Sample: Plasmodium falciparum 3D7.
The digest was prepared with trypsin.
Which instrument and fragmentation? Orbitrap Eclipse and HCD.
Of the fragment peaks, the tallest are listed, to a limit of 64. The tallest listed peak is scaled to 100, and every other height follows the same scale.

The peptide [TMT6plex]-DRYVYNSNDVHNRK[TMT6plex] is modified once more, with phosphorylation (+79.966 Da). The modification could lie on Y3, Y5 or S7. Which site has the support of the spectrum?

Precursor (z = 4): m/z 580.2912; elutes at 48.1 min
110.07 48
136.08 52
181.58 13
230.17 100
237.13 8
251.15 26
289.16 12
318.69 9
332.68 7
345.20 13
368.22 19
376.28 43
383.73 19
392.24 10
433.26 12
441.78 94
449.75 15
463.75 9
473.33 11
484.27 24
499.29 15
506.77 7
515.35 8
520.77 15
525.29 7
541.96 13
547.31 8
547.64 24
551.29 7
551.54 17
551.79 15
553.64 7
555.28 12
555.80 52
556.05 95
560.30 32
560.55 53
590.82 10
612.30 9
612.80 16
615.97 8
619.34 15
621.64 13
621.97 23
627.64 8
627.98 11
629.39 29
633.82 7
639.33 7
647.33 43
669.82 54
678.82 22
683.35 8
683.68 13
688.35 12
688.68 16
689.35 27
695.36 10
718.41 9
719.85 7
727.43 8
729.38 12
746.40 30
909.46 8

The residue carrying it is S7: [TMT6plex]-DRYVYNS[Phospho]NDVHNRK[TMT6plex]. Agreement with b5++ at 463.75 and b6++ at 520.77 is found for S7 but not for Y5. It is S7, and not Y3, that fits b3++ at 332.68, b5++ at 463.75 and b6++ at 520.77.

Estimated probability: 0.99
Explained peaks: imm H at 110.07; imm Y at 136.08; intact tag at 230.17; internal-VH at 237.13; b2++ at 251.15; b3++ at 332.68; b1 at 345.20; y1 at 376.28; y4-NH3++ at 383.73; y4++ at 392.24; y5-NH3++ at 433.26; y5++ at 441.78; b5++ at 463.75; b2-NH3 at 484.27; y6++ at 499.29; y2-NH3 at 515.35; b6++ at 520.77; y7-H2O++ at 547.31; b7-H3PO4++ at 555.28; precursor-H3PO4++++ at 555.80; precursor-H3PO4++++ 13C at 556.05; y8-H3PO4++ at 590.82; b8-H3PO4++ at 612.30; y3-NH3 at 629.39; b3-NH3 at 647.33; b9-H3PO4++ at 669.82; y10-H3PO4++ at 729.38; b4-NH3 at 746.40; b5-NH3 at 909.46